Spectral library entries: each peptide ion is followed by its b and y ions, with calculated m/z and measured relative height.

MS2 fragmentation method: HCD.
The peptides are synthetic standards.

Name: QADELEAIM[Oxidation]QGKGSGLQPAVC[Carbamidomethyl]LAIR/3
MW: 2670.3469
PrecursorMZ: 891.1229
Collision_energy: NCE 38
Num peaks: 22
175.12 30 y1
200.10 9 b2
288.20 5 y2
315.13 6 b3
359.24 6 y3
444.17 6 b4
450.26 3 y8(2+)
472.32 4 y4
632.35 18 y5
731.42 12 y6
735.42 2 y14(2+)
802.46 11 y7
899.51 100 y8
1027.57 18 y9
1140.66 5 y10
1197.68 12 y11
1236.63 2 y23(2+)
1284.71 7 y12
1341.73 25 y13
1469.83 3 y14
1526.85 8 y15
1654.91 3 y16

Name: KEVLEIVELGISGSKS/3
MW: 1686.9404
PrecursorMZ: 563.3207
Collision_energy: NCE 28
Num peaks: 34
106.05 13 y1
234.14 8 y2
258.14 4 b2
289.66 5 y6(2+)
318.17 2 y7(2+)
321.18 4 y3
356.72 4 b6(2+)
357.21 5 b3
374.71 12 y8(2+)
378.20 28 y4
406.25 16 b7(2+)
439.23 3 y9(2+)
465.23 66 y5
470.30 6 b4
470.77 18 b8(2+)
488.77 4 y10(2+)
527.31 5 b9(2+)
545.31 2 y11(2+)
555.82 9 b10(2+)
578.31 21 y6
599.34 27 b5
612.37 1 b11(2+)
635.34 100 y7
655.88 5 b12(2+)
712.42 69 b6
748.42 30 y8
791.96 1 b15(2+)
811.49 31 b7
877.46 26 y9
940.53 62 b8
976.53 5 y10
1053.62 5 b9
1110.64 19 b10
1223.72 1 b11

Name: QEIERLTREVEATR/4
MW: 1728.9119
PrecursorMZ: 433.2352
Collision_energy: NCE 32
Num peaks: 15
175.12 18 y1
258.11 3 b2
276.17 10 y2
347.20 26 y3
410.90 36 y10(3+)
430.73 5 y7(2+)
453.92 91 y11(3+)
476.25 18 y4
481.26 16 y8(2+)
491.61 100 y12(3+)
519.27 3 b13(3+)
534.63 34 y13(3+)
537.80 17 y9(2+)
575.31 6 y5
704.36 4 y6